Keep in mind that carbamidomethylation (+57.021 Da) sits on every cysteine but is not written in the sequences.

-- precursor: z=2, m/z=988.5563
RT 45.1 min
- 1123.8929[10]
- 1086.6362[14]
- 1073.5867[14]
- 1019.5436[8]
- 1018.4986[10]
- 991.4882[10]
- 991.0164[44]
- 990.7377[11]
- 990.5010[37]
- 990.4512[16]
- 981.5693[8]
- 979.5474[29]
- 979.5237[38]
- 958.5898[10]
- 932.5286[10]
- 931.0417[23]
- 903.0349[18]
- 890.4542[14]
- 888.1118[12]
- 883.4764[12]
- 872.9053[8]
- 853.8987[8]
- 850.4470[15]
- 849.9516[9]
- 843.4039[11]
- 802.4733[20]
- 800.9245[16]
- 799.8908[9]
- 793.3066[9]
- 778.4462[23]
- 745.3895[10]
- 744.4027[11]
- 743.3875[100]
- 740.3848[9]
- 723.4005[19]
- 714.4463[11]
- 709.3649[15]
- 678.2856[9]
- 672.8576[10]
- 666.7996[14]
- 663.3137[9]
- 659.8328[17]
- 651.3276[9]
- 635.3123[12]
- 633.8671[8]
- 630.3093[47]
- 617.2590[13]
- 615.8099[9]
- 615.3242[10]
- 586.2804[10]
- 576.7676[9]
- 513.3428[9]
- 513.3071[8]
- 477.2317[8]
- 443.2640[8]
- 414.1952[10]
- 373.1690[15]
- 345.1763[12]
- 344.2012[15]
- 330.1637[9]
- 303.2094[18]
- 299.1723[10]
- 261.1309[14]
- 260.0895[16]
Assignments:
b3: 260.0895
a4: 345.1763
b4: 373.1690
b13-NH3 2+: 615.8099
b6: 630.3093
b14-NH3 2+: 651.3276
b14 2+: 659.8328
b15 2+: 709.3649
b7: 743.3875
b17-NH3 2+: 800.9245
y16 2+: 802.4733
b18-H2O 2+: 849.9516
b18-NH3 2+: 850.4470
b8: 890.4542
y19 2+: 931.0417
y10: 958.5898
precursor-H2O 2+: 979.5474
y12: 1086.6362
First choice: N[Deamidated]GSLKEIFGAGTAAVISVIK
Assignment confidence: moderate
Measured neutral mass: 1975.098 Da

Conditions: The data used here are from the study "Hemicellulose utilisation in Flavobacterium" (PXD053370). In terms of species, the sample is from Flavobacterium sp. F52. The sample: material: whole cells; medium: minimal A medium with glucose. The protease here was trypsin. The spectra were recorded on Orbitrap Fusion.